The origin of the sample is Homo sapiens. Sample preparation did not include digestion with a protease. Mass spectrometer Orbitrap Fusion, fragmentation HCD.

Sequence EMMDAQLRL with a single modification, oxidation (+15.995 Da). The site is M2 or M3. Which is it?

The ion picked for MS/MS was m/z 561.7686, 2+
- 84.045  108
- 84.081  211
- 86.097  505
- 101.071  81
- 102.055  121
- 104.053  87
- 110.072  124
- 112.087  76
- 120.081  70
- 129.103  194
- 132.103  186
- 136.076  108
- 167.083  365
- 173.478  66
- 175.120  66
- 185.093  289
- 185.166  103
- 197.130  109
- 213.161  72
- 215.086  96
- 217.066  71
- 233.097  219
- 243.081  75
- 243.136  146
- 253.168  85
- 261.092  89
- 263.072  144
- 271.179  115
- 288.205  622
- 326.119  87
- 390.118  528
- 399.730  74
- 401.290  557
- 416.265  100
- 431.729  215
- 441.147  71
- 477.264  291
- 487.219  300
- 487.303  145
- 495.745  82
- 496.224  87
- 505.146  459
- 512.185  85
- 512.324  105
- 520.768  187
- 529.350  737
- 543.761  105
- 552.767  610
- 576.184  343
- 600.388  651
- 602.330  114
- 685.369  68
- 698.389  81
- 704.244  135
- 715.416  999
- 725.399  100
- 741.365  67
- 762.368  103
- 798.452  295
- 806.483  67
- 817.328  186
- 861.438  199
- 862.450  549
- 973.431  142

The site is M3, that is, EMM[+15.9949]DAQLRL. ion(s): b2 at 261.092, y7 2+ at 431.729 and y7 at 862.450 | fits: M3 | does not fit: M2.

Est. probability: 0.99
What each peak is:
* 132.103 = y1
* 288.205 = y2
* 401.290 = y3
* 529.350 = y4
* 600.388 = y5
* 715.416 = y6
* 862.450 = y7
* 431.729 = y7 2+
* 261.092 = b2
* 496.224 = b8 2+
* 271.179 = y2-NH3
* 512.324 = y4-NH3
* 698.389 = y6-NH3
* 798.452 = y7-CH4SO
* 399.730 = y7-CH4SO 2+
* 243.081 = b2-H2O
* 390.118 = b3-H2O
* 505.146 = b4-H2O
* 576.184 = b5-H2O
* 704.244 = b6-H2O
* 817.328 = b7-H2O
* 973.431 = b8-H2O
* 487.219 = b8-H2O 2+
* 102.055 = a1
* 233.097 = a2
* 552.767 = parent-H2O 2+
* 263.072 = internal M[+15.9949]D
* 84.045 = imm E-H2O
* 86.097 = imm L/I
* 101.071 = imm Q
* 104.053 = imm M
* 112.087 = imm R-NH3